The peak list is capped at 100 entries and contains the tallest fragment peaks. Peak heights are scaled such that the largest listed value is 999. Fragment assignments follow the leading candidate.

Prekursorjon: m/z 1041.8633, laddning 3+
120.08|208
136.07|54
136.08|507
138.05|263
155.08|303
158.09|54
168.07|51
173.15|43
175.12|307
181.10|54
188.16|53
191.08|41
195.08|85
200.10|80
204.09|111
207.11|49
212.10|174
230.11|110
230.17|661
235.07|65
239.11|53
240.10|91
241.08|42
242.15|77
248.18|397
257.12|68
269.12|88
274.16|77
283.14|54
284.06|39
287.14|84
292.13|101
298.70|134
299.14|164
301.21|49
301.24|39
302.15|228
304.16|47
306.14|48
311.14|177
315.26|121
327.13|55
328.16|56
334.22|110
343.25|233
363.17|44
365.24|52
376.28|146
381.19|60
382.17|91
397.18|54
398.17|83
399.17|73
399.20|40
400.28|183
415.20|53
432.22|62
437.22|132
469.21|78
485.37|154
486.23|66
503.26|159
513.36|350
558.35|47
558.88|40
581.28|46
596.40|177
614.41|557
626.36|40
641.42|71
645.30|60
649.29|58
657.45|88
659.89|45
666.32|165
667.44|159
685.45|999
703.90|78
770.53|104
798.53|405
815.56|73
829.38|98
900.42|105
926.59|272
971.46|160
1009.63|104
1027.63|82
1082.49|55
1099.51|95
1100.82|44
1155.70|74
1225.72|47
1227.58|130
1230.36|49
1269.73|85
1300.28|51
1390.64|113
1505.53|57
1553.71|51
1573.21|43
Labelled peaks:
y1: 175.12
y2: 304.16
y3: 432.22
y4: 503.26
y5: 666.32
y6: 829.38
y6++: 415.20
y7: 900.42
y8: 971.46
y8++: 486.23
y9: 1099.51
y10: 1227.58
y11: 1390.64
y12: 1553.71
b1: 343.25
b2: 400.28
b3: 513.36
b4: 614.41
b5: 685.45
b6: 798.53
b7: 926.59
b8: 1027.63
b9: 1155.70
b10: 1269.73
y1-NH3: 158.09
y2-NH3: 287.14
y5-NH3: 649.29
y9-NH3: 1082.49
b4-H2O: 596.40
b5-H2O: 667.44
b8-H2O: 1009.63
a1: 315.26
a3: 485.37
a5: 657.45
a6: 770.53
PG internal: 155.08
QA internal: 200.10
NP internal: 212.10
QT internal: 230.11
IQ internal: 242.15
QQ internal: 257.12
NPG internal: 269.12
YQ internal: 292.13
YY-CO internal: 299.14
PGF internal: 302.15
AAY internal: 306.14
YY internal: 327.13
QQA internal: 328.16
YAQ internal: 363.17
QNPG internal: 397.18
AYY internal: 398.17
QQAA internal: 399.20
AAYY internal: 469.21
imm. F: 120.08
imm. Y: 136.08
intact tag: 230.17
Best candidate: [+229.1629]-LGLTAIQTQNPGFYYQQAAYYAQER
Probability correct: 0.99
Next best: none in contention
Calculated mass: 3122.5664 Da
Mass error: +0.5 ppm
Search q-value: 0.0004
Source protein: Trafficking protein particle complex subunit 11 (Trappc11, D3ZHI8)
Observed mass: 3122.568 Da
Order not shown by the fragments: P11-F13

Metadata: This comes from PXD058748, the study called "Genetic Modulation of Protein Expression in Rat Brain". Species sampled: Rattus norvegicus. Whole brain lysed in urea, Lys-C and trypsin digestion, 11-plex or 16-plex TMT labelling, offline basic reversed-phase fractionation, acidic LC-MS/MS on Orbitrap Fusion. Recorded for this sample: material: whole brain. The peptides come from proteins digested with trypsin. How were the spectra acquired? On Orbitrap Fusion, using HCD.